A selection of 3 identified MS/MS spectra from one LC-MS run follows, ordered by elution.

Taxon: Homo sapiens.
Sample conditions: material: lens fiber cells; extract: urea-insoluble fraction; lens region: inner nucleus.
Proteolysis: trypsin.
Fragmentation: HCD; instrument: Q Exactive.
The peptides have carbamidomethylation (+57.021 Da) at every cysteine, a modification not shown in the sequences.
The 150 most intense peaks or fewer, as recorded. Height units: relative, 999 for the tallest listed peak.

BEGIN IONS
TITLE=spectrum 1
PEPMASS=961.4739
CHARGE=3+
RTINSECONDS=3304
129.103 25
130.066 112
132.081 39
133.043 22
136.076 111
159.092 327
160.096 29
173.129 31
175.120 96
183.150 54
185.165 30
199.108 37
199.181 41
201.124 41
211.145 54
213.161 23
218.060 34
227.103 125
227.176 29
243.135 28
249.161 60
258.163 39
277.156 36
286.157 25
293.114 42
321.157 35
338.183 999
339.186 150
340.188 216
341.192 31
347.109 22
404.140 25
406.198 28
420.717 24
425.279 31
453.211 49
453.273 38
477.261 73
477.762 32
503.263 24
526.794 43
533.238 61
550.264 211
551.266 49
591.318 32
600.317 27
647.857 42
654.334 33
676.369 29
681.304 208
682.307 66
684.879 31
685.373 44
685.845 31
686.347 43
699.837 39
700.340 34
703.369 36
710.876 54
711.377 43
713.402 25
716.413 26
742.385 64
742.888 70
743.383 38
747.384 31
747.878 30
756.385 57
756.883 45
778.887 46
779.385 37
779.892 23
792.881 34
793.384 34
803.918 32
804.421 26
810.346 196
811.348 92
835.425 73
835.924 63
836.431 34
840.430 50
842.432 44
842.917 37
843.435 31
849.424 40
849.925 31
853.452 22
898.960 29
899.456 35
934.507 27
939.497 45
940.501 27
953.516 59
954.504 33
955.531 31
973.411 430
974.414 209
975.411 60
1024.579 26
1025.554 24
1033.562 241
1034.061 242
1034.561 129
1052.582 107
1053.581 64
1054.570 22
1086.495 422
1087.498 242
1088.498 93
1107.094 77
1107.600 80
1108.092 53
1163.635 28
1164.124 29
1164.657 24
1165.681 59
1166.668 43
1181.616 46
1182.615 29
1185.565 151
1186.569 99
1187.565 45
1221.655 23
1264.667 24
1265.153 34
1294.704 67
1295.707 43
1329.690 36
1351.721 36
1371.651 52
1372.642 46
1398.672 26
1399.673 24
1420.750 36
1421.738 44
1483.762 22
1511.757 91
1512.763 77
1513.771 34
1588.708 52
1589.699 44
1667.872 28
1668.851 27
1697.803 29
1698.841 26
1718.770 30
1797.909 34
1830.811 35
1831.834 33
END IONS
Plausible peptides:
1. LPEIYSLHVLEGCWVLYEMPN(deam)YR	0.98
Mods: deamidation on N21
Molecular formula: C134H196N30O37S2
Bonds covered: 18 of 22
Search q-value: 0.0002
Protein: Gamma-crystallin A (CRYGA, P11844)
Precursor neutral mass: 2881.400 Da
Fragment annotation: {"338.183": "y2", "973.411": "y7", "1086.495": "y8", "159.092": "Imm-W", "1087.498": "y8 iso1", "340.188": "b3", "550.264": "y4", "974.414": "y7 iso1", "681.304": "y5", "810.346": "y6", "1185.565": "y9", "339.186": "y2 iso1", "227.103": "int. PE", "136.076": "Imm-Y", "1052.582": "b9", "1186.569": "y9 iso1", "175.120": "y1", "1088.498": "y8 iso2", "811.348": "y6 iso1", "1511.757": "b13", "1512.763": "b13 iso1", "477.261": "b8 2+", "1294.704": "b11", "682.307": "y5 iso1", "1053.581": "b9 iso1", "533.238": "y4-NH3", "249.161": "int. IY-CO", "975.411": "y7 iso2", "953.516": "b8", "756.385": "b13 2+", "183.150": "a2", "211.145": "b2", "1588.708": "y12", "1371.651": "y10", "551.266": "y4 iso1", "453.211": "y3", "1187.565": "y9 iso2", "756.883": "b13 2+ iso1", "1589.699": "y12 iso1", "526.794": "b9 2+", "1295.707": "b11 iso1", "293.114": "int. YE", "647.857": "b11 2+", "201.124": "int. SL", "849.424": "b14 2+", "258.163": "int. WV-CO", "453.273": "b4", "199.108": "int. PE-CO", "703.369": "b6", "277.156": "int. IY", "1351.721": "b12", "321.157": "y2-NH3", "899.456": "b15 2+ iso1", "1830.811": "y14", "218.060": "int. GC", "1513.771": "b13 iso2", "477.762": "b8 2+ iso1", "425.279": "a4", "747.384": "b13-H2O 2+", "849.925": "b14 2+ iso1", "341.192": "b3 iso1", "173.129": "int. SL-CO", "185.165": "int. VL-CO", "160.096": "Imm-W iso1", "676.369": "b12 2+", "898.960": "b15 2+", "406.198": "int. EIY", "243.135": "int. EI", "1024.579": "a9", "286.157": "int. WV", "404.140": "int. GCW", "213.161": "int. VL", "133.043": "Imm-C(cam)", "1483.762": "a13"}

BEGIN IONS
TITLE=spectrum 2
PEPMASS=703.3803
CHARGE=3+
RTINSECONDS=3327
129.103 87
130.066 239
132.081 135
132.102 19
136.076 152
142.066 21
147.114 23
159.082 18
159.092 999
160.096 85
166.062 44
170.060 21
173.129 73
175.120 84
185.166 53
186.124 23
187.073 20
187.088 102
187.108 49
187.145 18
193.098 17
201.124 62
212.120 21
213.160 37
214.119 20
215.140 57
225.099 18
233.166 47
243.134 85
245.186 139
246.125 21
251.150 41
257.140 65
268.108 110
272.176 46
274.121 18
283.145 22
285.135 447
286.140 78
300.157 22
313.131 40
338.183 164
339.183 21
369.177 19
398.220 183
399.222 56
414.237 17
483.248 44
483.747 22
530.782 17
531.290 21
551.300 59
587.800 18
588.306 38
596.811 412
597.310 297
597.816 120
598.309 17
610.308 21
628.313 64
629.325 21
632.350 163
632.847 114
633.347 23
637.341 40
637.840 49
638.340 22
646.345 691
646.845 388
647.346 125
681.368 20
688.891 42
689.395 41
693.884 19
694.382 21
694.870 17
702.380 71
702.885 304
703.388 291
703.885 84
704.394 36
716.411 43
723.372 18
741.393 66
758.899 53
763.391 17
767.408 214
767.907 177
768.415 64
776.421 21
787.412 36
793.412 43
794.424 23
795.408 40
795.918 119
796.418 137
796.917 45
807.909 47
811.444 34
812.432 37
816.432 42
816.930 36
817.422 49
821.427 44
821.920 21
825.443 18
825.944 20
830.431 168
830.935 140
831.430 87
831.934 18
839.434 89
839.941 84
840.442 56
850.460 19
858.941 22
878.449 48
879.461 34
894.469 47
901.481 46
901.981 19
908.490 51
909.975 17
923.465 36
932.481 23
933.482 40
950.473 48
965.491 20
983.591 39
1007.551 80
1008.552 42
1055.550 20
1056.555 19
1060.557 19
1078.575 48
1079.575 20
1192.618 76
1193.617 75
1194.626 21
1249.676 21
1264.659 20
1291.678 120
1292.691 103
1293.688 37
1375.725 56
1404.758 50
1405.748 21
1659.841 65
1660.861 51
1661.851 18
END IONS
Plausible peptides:
1. FHLTEIHSLNVLEGSWIL	0.99
Mods: none
Molecular formula: C99H150N24O27
Bonds covered: 15 of 17
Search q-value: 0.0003
Protein: Gamma-crystallin B (CRYGB, P07316)
Precursor neutral mass: 2107.119 Da
Fragment annotation: {"159.092": "Imm-W", "646.345": "b11 2+", "285.135": "b2", "596.811": "b10 2+", "646.845": "b11 2+ iso1", "597.310": "b10 2+ iso1", "767.408": "b13 2+", "398.220": "b3", "767.907": "b13 2+ iso1", "830.431": "b15-H2O 2+", "338.183": "int. IHS", "830.935": "b15-H2O 2+ iso1", "245.186": "y2", "796.418": "y14-H2O 2+", "647.346": "b11 2+ iso2", "597.816": "b10 2+ iso2", "1291.678": "b11", "795.918": "b14 2+", "1292.691": "b11 iso1", "839.434": "b15 2+", "831.430": "b15-H2O 2+ iso2", "160.096": "Imm-W iso1", "243.134": "int. EI", "839.941": "b15 2+ iso1", "286.140": "b2 iso1", "1192.618": "b10", "1193.617": "b10 iso1", "173.129": "int. SL-CO", "741.393": "b6", "1659.841": "b15-H2O", "257.140": "a2", "628.313": "b5", "768.415": "b13 2+ iso2", "201.124": "int. SL", "215.140": "int. LT", "399.222": "int. VLEG", "840.442": "b15 2+ iso2", "185.166": "int. VL-CO", "758.899": "b13-NH3 2+", "1404.758": "b12", "637.840": "b11-NH3 2+", "878.449": "b7", "1078.575": "b9", "796.917": "y14-H2O 2+ iso1", "483.248": "b8 2+", "251.150": "int. HL", "637.341": "b11-H2O 2+", "588.306": "b10-NH3 2+", "1293.688": "b11 iso2", "213.160": "int. VL", "923.465": "b16-H2O 2+", "787.412": "b14-NH3 2+", "186.124": "int. NV-CO", "932.481": "b16 2+", "638.340": "b11-NH3 2+ iso1", "483.747": "b8 2+ iso1", "300.157": "int. LEG", "610.308": "b5-H2O", "694.382": "b12-NH3 2+", "1194.626": "b10 iso2", "339.183": "int. IHS iso1", "246.125": "int. SW-CO", "1079.575": "b9 iso1", "214.119": "int. NV", "187.073": "int. EG", "965.491": "b8", "693.884": "b12-H2O 2+", "850.460": "a7", "132.102": "y1", "1060.557": "b9-H2O", "831.934": "b15-H2O 2+ iso3", "587.800": "b10-H2O 2+", "723.372": "b6-H2O", "274.121": "int. SW", "187.145": "int. LT-CO", "225.099": "int. HS", "530.782": "b9-H2O 2+", "414.237": "int. SLNV"}

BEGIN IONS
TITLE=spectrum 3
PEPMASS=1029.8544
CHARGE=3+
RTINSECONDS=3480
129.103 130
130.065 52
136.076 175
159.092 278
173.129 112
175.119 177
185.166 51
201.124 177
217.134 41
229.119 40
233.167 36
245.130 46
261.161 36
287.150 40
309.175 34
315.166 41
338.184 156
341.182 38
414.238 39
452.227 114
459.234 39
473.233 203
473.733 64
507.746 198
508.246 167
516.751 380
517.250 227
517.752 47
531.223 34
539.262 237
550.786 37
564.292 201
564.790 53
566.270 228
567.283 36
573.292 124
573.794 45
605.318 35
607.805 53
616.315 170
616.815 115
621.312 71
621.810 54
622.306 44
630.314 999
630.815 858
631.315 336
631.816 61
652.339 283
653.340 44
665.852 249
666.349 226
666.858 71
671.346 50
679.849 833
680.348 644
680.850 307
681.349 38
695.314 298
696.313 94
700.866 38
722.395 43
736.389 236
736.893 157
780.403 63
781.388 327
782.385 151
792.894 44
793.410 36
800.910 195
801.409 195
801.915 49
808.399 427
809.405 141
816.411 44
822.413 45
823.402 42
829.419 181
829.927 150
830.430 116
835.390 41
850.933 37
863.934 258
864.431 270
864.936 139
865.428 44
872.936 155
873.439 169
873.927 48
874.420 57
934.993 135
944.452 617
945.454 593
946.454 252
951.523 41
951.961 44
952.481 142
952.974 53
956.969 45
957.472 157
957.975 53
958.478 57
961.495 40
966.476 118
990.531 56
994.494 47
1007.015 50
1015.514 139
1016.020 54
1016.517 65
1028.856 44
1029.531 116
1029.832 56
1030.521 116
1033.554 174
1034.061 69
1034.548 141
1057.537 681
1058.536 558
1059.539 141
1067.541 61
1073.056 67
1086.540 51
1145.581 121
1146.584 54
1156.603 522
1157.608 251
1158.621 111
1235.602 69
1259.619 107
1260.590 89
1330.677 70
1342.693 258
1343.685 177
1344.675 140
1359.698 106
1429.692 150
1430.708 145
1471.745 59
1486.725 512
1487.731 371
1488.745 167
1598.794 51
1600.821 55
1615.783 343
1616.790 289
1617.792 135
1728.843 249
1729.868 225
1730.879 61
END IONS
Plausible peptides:
1. FRFN(deam)EIHSLNVLEGSWVLYELSNYR selected as M+1	0.90
Mods: deamidation on N4
Molecular formula: C143H208N36O41
Bonds covered: 21 of 24
Protein: Gamma-crystallin D (CRYGD, P07320)
Precursor neutral mass: 3086.541 Da (M+1 peak)
Fragment annotation: {"630.314": "b10 2+", "630.815": "b10 2+ iso1", "679.849": "b11 2+", "1057.537": "y8", "680.348": "b11 2+ iso1", "944.452": "y7", "945.454": "y7 iso1", "1058.536": "y8 iso1", "1156.603": "y9", "1486.725": "y12", "808.399": "b6", "516.751": "b8 2+", "1487.731": "y12 iso1", "1615.783": "y13", "631.315": "b10 2+ iso2", "781.388": "y6", "680.850": "b11 2+ iso2", "695.314": "b5", "1616.790": "y13 iso1", "652.339": "y5", "159.092": "Imm-W", "864.431": "b15-H2O 2+ iso1", "1342.693": "y10", "863.934": "b15-H2O 2+", "946.454": "y7 iso2", "1157.608": "y9 iso1", "1728.843": "y14", "539.262": "y4", "736.389": "b12 2+", "566.270": "b4", "517.250": "b8 2+ iso1", "473.233": "b7 2+", "564.292": "b9-H2O 2+", "507.746": "b8-H2O 2+", "801.409": "b13 2+ iso1", "800.910": "b13 2+", "829.419": "b14 2+", "201.124": "int. SL", "175.119": "y1", "1343.685": "y10 iso1", "136.076": "Imm-Y", "873.439": "b15 2+ iso1", "1488.745": "y12 iso2", "508.246": "b8-H2O 2+ iso1", "957.472": "b16-NH3 2+", "736.893": "b12 2+ iso1", "338.184": "y2", "872.936": "b15 2+", "782.385": "y6 iso1", "829.927": "b14 2+ iso1", "1429.692": "y11", "1059.539": "y8 iso2", "809.405": "b6 iso1", "1015.514": "b17 2+", "864.936": "b15-H2O 2+ iso2", "1617.792": "y13 iso2", "573.292": "b9 2+", "1145.581": "b9", "830.430": "b14 2+ iso2", "452.227": "y3", "173.129": "int. SL-CO", "1259.619": "b10", "696.313": "b5 iso1", "621.312": "b10-H2O 2+", "1016.517": "b17 2+ iso2", "473.733": "b7 2+ iso1", "780.403": "a6", "631.816": "b10 2+ iso3", "958.478": "b16-NH3 2+ iso2", "1600.821": "b13", "621.810": "b10-H2O 2+ iso1", "1146.584": "b9 iso1", "1016.020": "b17 2+ iso1", "957.975": "b16-NH3 2+ iso1", "564.790": "b9-H2O 2+ iso1", "1007.015": "b17-NH3 2+", "671.346": "b11-NH3 2+", "801.915": "b13 2+ iso2", "517.752": "b8 2+ iso2", "573.794": "b9 2+ iso1", "956.969": "b16-H2O 2+", "653.340": "y5 iso1", "315.166": "int. SLN", "287.150": "b2-NH3", "414.238": "int. SLNV", "681.349": "b11 2+ iso3"}